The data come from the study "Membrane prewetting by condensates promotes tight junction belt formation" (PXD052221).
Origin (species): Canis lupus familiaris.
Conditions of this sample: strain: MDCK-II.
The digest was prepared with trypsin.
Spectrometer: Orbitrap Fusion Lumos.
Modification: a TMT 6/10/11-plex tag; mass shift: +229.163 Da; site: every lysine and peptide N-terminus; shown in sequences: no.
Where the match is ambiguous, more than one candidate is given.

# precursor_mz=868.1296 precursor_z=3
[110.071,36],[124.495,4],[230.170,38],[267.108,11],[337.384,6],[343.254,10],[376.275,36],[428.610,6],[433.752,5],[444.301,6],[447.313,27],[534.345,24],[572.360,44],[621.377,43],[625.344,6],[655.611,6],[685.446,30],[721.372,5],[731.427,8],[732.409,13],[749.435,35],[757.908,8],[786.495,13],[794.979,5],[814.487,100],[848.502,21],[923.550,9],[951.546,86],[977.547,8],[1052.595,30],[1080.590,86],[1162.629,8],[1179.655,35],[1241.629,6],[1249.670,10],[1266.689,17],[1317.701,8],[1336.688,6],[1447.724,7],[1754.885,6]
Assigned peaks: y1+ +K = 376.275, y2+ +A = 447.313, y3+ +S = 534.345, y4+ +S = 621.377, y5+ +Q = 749.435, y6+ +V = 848.502, y7+ +E = 977.547, y9+ +GQ = 1162.629, y10+ +S = 1249.670, y11+ +S = 1336.688, b1+ +I = 343.254, b2+ +T = 444.301, b3+ +Q = 572.360, b4+ +I = 685.446, b5+ +E = 814.487, b6+ +H = 951.546, b7+ +E = 1080.590, b8+ +V = 1179.655, b9+ +S = 1266.689, b14+ = 1754.885, y5-H2O+ = 731.427, y5-NH3+ = 732.409, a5+ = 786.495, a6+ = 923.550, a7+ = 1052.595, EH internal = 267.108, Imm-H = 110.071, tag ion = 230.170
Possible peptides:
1. ITQIEHEVSSSGQEVQSSAK: 99%
Formula: C104[13C]8H186N28[15N]2O40; Calculated monoisotopic mass: 2601.3652 Da; Bond coverage: 18 of 19; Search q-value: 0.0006; Source protein: Keratin, type I cytoskeletal 9 (KRT9, P35527); Position in protein: 349-368; Peptide ends: one end was not made by the enzyme